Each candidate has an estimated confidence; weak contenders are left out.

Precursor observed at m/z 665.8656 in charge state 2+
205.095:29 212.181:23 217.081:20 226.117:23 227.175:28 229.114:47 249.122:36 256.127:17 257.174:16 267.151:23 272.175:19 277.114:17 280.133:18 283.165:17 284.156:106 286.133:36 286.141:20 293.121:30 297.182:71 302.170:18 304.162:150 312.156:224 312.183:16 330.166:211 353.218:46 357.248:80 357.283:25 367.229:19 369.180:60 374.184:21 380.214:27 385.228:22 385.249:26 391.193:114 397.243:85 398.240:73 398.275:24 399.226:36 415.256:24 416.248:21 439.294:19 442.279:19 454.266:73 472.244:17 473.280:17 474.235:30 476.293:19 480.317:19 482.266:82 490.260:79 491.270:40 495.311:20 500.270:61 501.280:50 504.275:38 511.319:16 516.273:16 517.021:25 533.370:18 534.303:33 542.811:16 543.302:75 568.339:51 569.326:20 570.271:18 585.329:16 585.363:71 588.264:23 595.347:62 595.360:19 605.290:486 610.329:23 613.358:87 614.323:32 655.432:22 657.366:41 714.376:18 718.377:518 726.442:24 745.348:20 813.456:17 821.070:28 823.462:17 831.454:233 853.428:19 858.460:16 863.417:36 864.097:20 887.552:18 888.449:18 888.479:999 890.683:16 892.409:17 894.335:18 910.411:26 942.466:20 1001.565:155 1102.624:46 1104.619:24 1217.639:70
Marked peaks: y2 = 304.162, y3 = 391.193, y4 = 490.260, y5 = 605.290, y6 = 718.377, y7 = 831.454, y8 = 888.479, y9 = 1001.565, y9 2+ = 501.280, y10 = 1102.624, y11 = 1217.639, b2 = 229.114, b3 = 330.166, b5 = 500.270, b6 = 613.358, b7 = 726.442, y4-H2O = 472.244, y5-NH3 = 588.264, y7-H2O = 813.456, y10-H2O 2+ = 542.811, y10-NH3 2+ = 543.302, b3-H2O = 312.156, b5-H2O = 482.266, b6-H2O = 595.347, b8-H2O = 823.462, a3 = 302.170, a6 = 585.363, int. DT = 217.081, int. LI = 227.175, int. GLID = 399.226
Best match: LDTLGLIDVSER
Confidence: 99%
Intensity explained: 67% | Bond coverage: 10 of 11 | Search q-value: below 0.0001 | Neutral mass: 1329.717 Da | Residues whose order the peaks leave open: E11-R12

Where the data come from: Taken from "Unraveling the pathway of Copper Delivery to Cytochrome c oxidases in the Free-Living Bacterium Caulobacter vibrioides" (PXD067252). The sample analysed here came from Caulobacter vibrioides NA1000. Recorded for this sample: strain: NA1000; material: whole cells. Enzyme used for proteolysis: trypsin. Measured on timsTOF Pro.